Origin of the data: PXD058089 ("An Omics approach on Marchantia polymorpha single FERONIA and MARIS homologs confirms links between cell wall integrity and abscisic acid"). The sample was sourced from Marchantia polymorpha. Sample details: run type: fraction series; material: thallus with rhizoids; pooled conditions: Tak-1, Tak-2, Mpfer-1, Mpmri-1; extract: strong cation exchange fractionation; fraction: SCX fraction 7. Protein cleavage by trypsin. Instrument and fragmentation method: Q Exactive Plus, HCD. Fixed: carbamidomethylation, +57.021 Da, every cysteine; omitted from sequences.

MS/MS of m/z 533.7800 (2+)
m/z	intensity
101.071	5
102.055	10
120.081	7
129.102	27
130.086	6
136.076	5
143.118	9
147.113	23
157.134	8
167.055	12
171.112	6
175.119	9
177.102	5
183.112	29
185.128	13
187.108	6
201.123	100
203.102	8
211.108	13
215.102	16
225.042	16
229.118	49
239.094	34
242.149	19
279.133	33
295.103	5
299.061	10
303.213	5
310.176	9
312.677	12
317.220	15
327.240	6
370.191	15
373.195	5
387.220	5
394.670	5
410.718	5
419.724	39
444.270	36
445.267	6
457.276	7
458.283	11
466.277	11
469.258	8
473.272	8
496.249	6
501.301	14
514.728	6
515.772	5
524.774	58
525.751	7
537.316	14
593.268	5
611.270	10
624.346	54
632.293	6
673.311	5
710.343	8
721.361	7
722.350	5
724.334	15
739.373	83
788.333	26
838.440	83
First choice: EVVDSAYRK
P(correct): 99%
Modified residues: none
Chemical formula: C46H75N13O16
Explained intensity: 60%
Backbone bonds with an ion: 8 of 8
From protein: Exocyst complex component Sec3 PIP2-binding N-terminal domain-containing protein (AXG93_1409s1160, A0A176WIH2)
Peak annotations:
102.055	a1
129.102	y1-H2O
130.086	y1-NH3
136.076	Imm-Y
147.113	y1
187.108	internal VD-CO
201.123	a2
211.108	b2-H2O
215.102	internal VD
229.118	b2
303.213	y2
310.176	b3-H2O
312.677	y5++
370.191	y6++
410.718	y7-H2O++
419.724	y7++
466.277	y3
469.258	y8++
524.774	precursor-H2O++
537.316	y4
624.346	y5
721.361	y6-H2O
722.350	y6-NH3
739.373	y6
838.440	y7